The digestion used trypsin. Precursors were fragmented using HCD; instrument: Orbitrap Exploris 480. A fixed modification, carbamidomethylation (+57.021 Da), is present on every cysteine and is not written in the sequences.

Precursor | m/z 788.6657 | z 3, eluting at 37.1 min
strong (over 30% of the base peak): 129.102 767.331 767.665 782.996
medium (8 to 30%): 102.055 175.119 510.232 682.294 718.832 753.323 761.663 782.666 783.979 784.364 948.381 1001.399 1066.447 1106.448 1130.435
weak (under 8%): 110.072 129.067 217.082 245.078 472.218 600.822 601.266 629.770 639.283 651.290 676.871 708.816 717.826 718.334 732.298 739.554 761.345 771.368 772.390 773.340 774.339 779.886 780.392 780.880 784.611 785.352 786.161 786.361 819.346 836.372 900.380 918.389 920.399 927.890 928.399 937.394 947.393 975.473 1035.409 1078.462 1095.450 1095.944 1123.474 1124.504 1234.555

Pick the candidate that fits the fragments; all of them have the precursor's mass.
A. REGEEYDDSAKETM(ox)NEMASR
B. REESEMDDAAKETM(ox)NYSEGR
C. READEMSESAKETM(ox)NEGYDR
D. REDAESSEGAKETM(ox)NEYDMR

Option C.

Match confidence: secure
Ions assigned: 102.055 = imm E; 175.119 = y1; 472.218 = b4; 510.232 = y4; 601.266 = b5; 629.770 = y10^2+; 639.283 = y5; 682.294 = b12^2+; 708.816 = y12^2+; 732.298 = b6; 753.323 = y6; 767.331 = precursor-64^3+; 767.665 = precursor-64^3+ M+1; 773.340 = y13^2+; 782.666 = precursor-18^3+; 782.996 = precursor-17^3+; 819.346 = b7; 927.890 = b16^2+; 928.399 = b16^2+ M+1; 947.393 = b17-18^2+; 948.381 = b8; 1001.399 = y8; 1035.409 = b9; 1066.447 = y9-64; 1078.462 = a10; 1095.450 = b19^2+; 1095.944 = y19-17^2+; 1106.448 = b10; 1130.435 = y9; 1234.555 = b11